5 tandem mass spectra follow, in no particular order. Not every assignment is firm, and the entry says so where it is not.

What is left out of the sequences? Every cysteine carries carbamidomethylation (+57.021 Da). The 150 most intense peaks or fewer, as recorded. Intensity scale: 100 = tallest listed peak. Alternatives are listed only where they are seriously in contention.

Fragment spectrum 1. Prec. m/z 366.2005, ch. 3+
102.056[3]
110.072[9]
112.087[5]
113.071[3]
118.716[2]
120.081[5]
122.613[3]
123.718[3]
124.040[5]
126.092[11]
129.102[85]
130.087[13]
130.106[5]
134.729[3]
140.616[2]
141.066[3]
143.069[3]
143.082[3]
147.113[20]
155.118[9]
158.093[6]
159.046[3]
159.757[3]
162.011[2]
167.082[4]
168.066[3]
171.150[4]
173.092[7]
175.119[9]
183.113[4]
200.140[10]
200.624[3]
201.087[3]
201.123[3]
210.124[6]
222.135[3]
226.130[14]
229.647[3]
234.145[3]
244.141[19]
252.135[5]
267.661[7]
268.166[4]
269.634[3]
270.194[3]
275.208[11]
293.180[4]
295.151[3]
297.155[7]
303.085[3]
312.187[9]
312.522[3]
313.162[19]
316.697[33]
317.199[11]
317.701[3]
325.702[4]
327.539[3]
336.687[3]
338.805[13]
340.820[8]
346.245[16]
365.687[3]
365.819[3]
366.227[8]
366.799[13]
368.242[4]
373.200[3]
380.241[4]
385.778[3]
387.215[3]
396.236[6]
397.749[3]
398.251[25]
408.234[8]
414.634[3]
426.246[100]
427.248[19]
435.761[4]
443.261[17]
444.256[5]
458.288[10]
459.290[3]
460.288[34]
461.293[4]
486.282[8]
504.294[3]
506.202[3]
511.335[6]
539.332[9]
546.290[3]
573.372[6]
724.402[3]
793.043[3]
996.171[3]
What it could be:
- RSS(ph)LLNAKK [favoured]
- RS(ph)SLLNAKK [outside chance]
Peaks accounted for, taking the likeliest candidate:
* 112.087 = imm. R-NH3
* 129.102 = y1-H2O+
* 130.087 = y1-NH3+
* 130.106 = y1-H2O+ M+1
* 147.113 = y1+
* 222.135 = y4-NH3++
* 226.130 = b2-H2O+
* 244.141 = b2+
* 275.208 = y2+
* 313.162 = b3-H3PO4+
* 346.245 = y3+
* 426.246 = b4-H3PO4+
* 427.248 = b4-H3PO4+ M+1
* 443.261 = y4-NH3+
* 460.288 = y4+
* 461.293 = y4+ M+1
* 539.332 = b5-H3PO4+
* 573.372 = y5+

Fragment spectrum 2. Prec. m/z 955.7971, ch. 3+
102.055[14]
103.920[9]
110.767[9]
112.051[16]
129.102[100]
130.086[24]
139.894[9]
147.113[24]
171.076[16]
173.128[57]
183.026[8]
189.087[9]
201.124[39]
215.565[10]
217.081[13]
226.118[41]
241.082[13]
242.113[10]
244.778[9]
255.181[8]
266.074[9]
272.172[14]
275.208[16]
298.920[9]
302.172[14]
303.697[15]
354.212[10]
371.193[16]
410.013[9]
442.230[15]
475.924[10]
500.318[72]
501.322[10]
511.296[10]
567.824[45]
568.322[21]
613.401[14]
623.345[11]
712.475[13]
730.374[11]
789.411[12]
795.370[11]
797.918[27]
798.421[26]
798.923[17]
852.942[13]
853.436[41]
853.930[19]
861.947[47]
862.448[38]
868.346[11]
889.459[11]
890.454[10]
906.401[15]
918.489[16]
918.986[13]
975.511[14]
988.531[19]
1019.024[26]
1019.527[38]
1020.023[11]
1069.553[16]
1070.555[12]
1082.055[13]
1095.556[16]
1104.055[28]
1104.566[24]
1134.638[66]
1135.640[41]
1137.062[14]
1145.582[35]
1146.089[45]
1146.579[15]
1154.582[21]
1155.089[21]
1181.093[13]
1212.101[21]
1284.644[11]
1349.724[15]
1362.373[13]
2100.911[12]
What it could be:
- SLTSATS(ph)TSNIQSSASQPPRPQQGQVK [probable]
- SLTSAT(ph)STSNIQSSASQPPRPQQGQVK [outside chance]
Peaks accounted for, taking the likeliest candidate:
* 129.102 = y1-H2O+
* 130.086 = y1-NH3+
* 147.113 = y1+
* 171.076 = TS-H2O internal
* 173.128 = a2+
* 189.087 = TS internal
* 201.124 = b2+
* 226.118 = QP internal
* 302.172 = b3+
* 371.193 = b4-H2O+
* 442.230 = b5-H2O+
* 567.824 = y10++
* 568.322 = y10++ M+1
* 789.411 = y15-NH3++
* 797.918 = y15++
* 798.421 = y15++ M+1
* 798.923 = y15++ M+2
* 852.942 = y16-H2O++
* 853.436 = y16-NH3++
* 853.930 = y16-NH3++ M+1
* 861.947 = y16++
* 862.448 = y16++ M+1
* 918.489 = y17++
* 918.986 = y17++ M+1
* 975.511 = y18++
* 1019.024 = y19++
* 1019.527 = y19++ M+1
* 1020.023 = y19++ M+2
* 1069.553 = y20++
* 1104.055 = y21-H3PO4++
* 1104.566 = y21-H3PO4++ M+1
* 1134.638 = y10+
* 1135.640 = y10+ M+1
* 1154.582 = y22-H3PO4++
* 1155.089 = y22-H3PO4++ M+1
* 1349.724 = y12+

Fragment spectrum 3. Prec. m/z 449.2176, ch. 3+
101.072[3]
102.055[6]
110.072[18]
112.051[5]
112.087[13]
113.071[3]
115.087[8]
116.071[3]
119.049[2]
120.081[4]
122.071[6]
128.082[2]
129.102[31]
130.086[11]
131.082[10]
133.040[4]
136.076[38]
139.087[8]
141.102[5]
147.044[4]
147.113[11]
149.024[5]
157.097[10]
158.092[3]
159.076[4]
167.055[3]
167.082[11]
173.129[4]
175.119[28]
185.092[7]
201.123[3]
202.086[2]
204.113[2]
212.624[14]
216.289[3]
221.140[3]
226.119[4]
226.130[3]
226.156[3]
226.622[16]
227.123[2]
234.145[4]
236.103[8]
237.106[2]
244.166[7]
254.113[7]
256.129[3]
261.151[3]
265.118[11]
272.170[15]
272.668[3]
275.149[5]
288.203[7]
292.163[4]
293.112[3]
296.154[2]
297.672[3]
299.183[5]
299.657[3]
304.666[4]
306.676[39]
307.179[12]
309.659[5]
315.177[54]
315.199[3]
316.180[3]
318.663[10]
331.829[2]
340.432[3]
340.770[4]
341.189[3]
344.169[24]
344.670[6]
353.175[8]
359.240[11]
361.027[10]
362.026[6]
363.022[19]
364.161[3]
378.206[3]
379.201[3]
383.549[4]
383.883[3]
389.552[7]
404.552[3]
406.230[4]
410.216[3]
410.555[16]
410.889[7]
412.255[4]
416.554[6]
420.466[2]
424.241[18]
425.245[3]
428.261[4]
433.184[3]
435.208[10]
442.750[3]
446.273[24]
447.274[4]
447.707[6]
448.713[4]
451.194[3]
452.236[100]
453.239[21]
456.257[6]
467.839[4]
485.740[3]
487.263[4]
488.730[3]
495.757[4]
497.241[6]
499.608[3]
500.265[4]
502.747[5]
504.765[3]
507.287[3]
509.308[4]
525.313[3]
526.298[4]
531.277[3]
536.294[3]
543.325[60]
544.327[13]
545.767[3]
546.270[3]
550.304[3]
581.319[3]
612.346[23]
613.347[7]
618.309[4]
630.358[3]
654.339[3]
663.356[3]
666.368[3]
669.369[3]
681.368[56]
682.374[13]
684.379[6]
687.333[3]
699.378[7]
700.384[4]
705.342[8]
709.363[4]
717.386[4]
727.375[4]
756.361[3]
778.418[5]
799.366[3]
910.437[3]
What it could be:
- SARHPSS(ph)PSALR [probable]
- SARHPS(ph)SPSALR [outside chance]
Peaks accounted for, taking the likeliest candidate:
* 110.072 = imm. H
* 112.087 = imm. R-NH3
* 131.082 = a2+
* 157.097 = PS-CO internal
* 158.092 = b3++
* 159.076 = b2+
* 167.082 = PS-H2O internal
* 175.119 = y1+
* 185.092 = PS internal
* 226.622 = b4++
* 227.123 = b4++ M+1
* 256.129 = PSA internal
* 275.149 = b5++
* 288.203 = y2+
* 306.676 = y6-H3PO4++
* 307.179 = y6-H3PO4++ M+1
* 309.659 = b6-H2O++
* 315.177 = b3+
* 316.180 = b3+ M+1
* 318.663 = b6++
* 353.175 = b7-H3PO4++
* 359.240 = y3+
* 416.554 = precursor-H3PO4+++
* 424.241 = a4+
* 425.245 = a4+ M+1
* 428.261 = y4-H2O+
* 435.208 = b4-NH3+
* 446.273 = y4+
* 447.274 = y4+ M+1
* 452.236 = b4+
* 453.239 = b4+ M+1
* 525.313 = y5-H2O+
* 526.298 = y5-NH3+
* 531.277 = b5-H2O+
* 543.325 = y5+
* 544.327 = y5+ M+1
* 612.346 = y6-H3PO4+
* 613.347 = y6-H3PO4+ M+1
* 618.309 = b6-H2O+
* 699.378 = y7-H3PO4+
* 700.384 = y7-H3PO4+ M+1
* 705.342 = b7-H3PO4+

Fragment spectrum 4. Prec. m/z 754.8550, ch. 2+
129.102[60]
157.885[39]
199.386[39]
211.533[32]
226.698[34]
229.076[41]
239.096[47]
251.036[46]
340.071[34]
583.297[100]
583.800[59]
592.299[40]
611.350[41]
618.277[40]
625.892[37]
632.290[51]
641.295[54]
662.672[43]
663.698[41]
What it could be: no peptide assigned

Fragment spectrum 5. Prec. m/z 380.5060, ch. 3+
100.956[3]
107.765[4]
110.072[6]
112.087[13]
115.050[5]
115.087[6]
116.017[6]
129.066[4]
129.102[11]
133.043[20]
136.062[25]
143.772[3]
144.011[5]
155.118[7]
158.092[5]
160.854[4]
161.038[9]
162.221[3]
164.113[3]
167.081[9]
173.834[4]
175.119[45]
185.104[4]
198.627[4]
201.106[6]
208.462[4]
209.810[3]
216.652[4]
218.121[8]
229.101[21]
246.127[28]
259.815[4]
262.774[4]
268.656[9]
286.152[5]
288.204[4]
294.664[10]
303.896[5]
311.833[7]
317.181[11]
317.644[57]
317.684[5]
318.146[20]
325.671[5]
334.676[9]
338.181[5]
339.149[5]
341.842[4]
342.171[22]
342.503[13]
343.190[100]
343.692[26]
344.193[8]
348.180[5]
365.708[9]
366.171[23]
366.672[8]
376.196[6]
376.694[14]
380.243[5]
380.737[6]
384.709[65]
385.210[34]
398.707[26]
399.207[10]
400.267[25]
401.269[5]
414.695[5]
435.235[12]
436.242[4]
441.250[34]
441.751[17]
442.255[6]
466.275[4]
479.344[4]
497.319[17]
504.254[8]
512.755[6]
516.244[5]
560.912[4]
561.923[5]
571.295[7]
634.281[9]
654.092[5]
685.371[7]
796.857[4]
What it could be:
- CLT(ph)PQRER [secure]
Peaks accounted for:
* 112.087 = imm. R-NH3
* 133.043 = a1+
* 158.092 = y1-NH3+
* 175.119 = y1+
* 246.127 = a2+
* 286.152 = y2-H2O+
* 294.664 = y4++
* 334.676 = y5-NH3++
* 343.190 = y5++
* 343.692 = y5++ M+1
* 344.193 = y5++ M+2
* 384.709 = y6-H3PO4++
* 385.210 = y6-H3PO4++ M+1
* 441.250 = y7-H3PO4++
* 441.751 = y7-H3PO4++ M+1
* 442.255 = y3-H2O+
* 571.295 = y4-NH3+
* 685.371 = y5+

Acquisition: The sample was taken from Homo sapiens. The study examines the signalling pathways downstream of the mammalian 3' end processing factor CFIm. Human cell lines with siRNA knockdown or stable overexpression of CFIm25 (NUDT21) or CFIm68 (CPSF6) were profiled by multi-omics, including TMT-labelled proteome and phosphoproteome analysis. These runs are phosphopeptide-enriched TMT pools that each combine several conditions. The measurements were made on Q Exactive HF.